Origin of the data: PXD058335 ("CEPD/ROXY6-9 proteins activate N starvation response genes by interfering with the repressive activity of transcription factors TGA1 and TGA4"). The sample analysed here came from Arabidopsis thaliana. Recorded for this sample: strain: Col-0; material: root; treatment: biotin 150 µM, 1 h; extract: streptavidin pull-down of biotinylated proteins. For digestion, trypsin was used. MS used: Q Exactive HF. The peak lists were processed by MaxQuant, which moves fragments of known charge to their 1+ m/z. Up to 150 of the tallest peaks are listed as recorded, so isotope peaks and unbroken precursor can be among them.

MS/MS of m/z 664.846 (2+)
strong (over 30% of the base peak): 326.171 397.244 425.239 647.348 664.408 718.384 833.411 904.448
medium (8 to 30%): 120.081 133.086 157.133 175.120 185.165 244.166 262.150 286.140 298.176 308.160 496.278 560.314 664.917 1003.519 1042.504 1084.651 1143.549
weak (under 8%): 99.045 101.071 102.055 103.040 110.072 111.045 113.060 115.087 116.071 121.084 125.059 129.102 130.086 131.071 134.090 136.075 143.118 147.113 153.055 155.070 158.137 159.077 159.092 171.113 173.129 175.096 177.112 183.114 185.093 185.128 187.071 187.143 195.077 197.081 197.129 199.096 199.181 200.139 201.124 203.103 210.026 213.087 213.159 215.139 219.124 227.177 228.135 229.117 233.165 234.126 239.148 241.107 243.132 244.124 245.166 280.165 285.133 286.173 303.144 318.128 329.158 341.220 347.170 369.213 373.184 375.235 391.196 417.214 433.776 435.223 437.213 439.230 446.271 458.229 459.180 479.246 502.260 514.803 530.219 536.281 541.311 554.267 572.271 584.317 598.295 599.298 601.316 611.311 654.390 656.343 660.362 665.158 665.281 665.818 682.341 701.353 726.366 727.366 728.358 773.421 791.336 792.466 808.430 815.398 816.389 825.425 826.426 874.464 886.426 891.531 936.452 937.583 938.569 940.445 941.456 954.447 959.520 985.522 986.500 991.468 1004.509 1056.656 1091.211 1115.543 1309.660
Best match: [Gln->pyro-Glu]-QTIVADASNALSR, 99%
Formula: C55H93N17O21
Theoretical neutral mass: 1327.6732 Da
Intensity explained: 64%
Source protein: Peroxisomal acyl-coenzyme A oxidase 1 (ACX1, O65202)
Protein's organism: Arabidopsis thaliana
Annotation: 175.12 y(1)+, 262.15 y(2)+, 375.24 y(3)+, 446.27 y(4)+, 560.31 y(5)+, 647.35 y(6)+, 718.38 y(7)+, 833.41 y(8)+, 417.21 y(8)++, 904.45 y(9)+, 1003.52 y(10)+, 502.26 y(10)++, 213.09 b(2)+, 326.17 b(3)+, 425.24 b(4)+, 496.28 b(5)+, 611.31 b(6)+, 682.34 b(7)+, 954.45 b(10)+, 701.35 y(7)-NH3+, 815.40 y(8)-H2O+, 816.39 y(8)-NH3+, 886.43 y(9)-H2O+, 986.50 y(10)-NH3+, 195.08 b(2)-H2O+, 308.16 b(3)-H2O+, 479.25 b(5)-NH3+, 936.45 b(10)-H2O+, 185.09 a(2)+, 298.18 a(3)+, 397.24 a(4)+, 143.12 int VA-CO, 157.13 int AL-CO, 159.08 int AS, 171.11 int VA, 173.13 int LS-CO, 183.11 int LS-H2O, 185.13 int AL, 185.17 int IV-CO, 187.07 int AD, 187.14 int TI-CO, 197.13 int TI-H2O, 201.12 int LS, 213.16 int IV, 215.14 int TI, 286.14 int VAD, 101.07 immonium Q, 158.14 int AL-CO isotope